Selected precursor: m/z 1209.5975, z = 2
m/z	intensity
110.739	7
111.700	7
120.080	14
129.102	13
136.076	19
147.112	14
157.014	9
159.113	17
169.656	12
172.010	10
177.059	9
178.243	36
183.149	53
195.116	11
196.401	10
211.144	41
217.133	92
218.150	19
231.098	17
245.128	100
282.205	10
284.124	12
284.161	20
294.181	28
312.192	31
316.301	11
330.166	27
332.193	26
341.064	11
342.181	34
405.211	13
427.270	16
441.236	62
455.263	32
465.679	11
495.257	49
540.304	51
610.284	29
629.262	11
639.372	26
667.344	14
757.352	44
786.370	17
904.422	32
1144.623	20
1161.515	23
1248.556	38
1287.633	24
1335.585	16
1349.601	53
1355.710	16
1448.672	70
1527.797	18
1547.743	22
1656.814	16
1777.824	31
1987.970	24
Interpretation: SVPFPITEVVTSNE(me)FFDYNAK, 0.85
Modifications: methylation on E14
Elemental formula: C113H164N24O35
Theoretical neutral mass: 2417.1791 Da
Explained intensity: 57%
Bonds covered: 15 of 20
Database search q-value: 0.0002
Protein: D-alanine--D-alanine ligase (ddl, A0A2M8TVZ4)
Location: 217-237
Protein's organism: Prevotella intermedia
Order not shown by the fragments: S1-P3, P5-I6, T7-E8, N13-E14
Labelled peaks: {"120.080": "immonium F", "129.102": "y1-H2O", "136.076": "immonium Y", "147.112": "y1", "159.113": "a2", "218.150": "y2", "284.161": "b3", "294.181": "int PIT-H2O", "312.192": "int PIT", "330.166": "int TEV", "332.193": "y3", "342.181": "int PFP", "441.236": "int PITE", "455.263": "int PFPI", "495.257": "y4", "540.304": "int PITEV", "610.284": "y5", "639.372": "int PITEVV", "757.352": "y6", "904.422": "y7", "1161.515": "y9", "1248.556": "y10", "1349.601": "y11", "1448.672": "y12", "1547.743": "y13", "1777.824": "y15", "1987.970": "y17"}

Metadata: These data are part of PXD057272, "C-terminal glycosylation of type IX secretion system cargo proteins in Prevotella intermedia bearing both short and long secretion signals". Sample organism: Prevotella intermedia ATCC 25611 = DSM 20706. Digestion: trypsin. The mass spectrometer was Orbitrap Fusion Lumos.